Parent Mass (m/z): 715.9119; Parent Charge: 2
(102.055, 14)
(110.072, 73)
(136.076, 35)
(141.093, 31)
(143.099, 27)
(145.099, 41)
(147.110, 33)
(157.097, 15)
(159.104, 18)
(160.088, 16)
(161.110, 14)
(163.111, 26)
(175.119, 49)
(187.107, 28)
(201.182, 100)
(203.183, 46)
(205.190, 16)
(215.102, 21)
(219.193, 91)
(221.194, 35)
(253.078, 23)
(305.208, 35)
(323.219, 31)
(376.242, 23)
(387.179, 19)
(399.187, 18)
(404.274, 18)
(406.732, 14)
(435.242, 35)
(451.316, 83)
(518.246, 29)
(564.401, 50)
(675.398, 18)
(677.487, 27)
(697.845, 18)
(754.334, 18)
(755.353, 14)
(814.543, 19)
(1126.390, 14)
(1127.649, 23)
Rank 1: DVTTAEHLLK[+304.2054]
Est. probability: 99%
Monoisotopic mass: 1429.8083 Da
Intensity explained: 28%
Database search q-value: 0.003
Precursor neutral mass: 1429.809 Da
Fragment assignments:
(102.055, 14) [E immonium]
(110.072, 73) [H immonium]
(136.076, 35) [?]
(141.093, 31) [?]
(143.099, 27) [?]
(145.099, 41) [?]
(147.110, 33) [?]
(157.097, 15) [?]
(159.104, 18) [?]
(160.088, 16) [?]
(161.110, 14) [?]
(163.111, 26) [?]
(175.119, 49) [?]
(187.107, 28) [a2]
(201.182, 100) [?]
(203.183, 46) [?]
(205.190, 16) [?]
(215.102, 21) [b2]
(219.193, 91) [?]
(221.194, 35) [?]
(253.078, 23) [?]
(305.208, 35) [?]
(323.219, 31) [?]
(376.242, 23) [?]
(387.179, 19) [?]
(399.187, 18) [b4-H2O]
(404.274, 18) [?]
(406.732, 14) [?]
(435.242, 35) [?]
(451.316, 83) [y1]
(518.246, 29) [?]
(564.401, 50) [y2]
(675.398, 18) [?]
(677.487, 27) [y3]
(697.845, 18) [?]
(754.334, 18) [b7]
(755.353, 14) [?]
(814.543, 19) [y4]
(1126.390, 14) [?]
(1127.649, 23) [?]

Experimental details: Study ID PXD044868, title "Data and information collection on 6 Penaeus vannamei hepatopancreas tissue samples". Material from Penaeus vannamei was analysed. Conditions of this sample: material: hepatopancreas; treatment: white spot syndrome virus infection; time: 12 h post infection. The digesting enzyme was trypsin. Spectrometer: Q Exactive HF.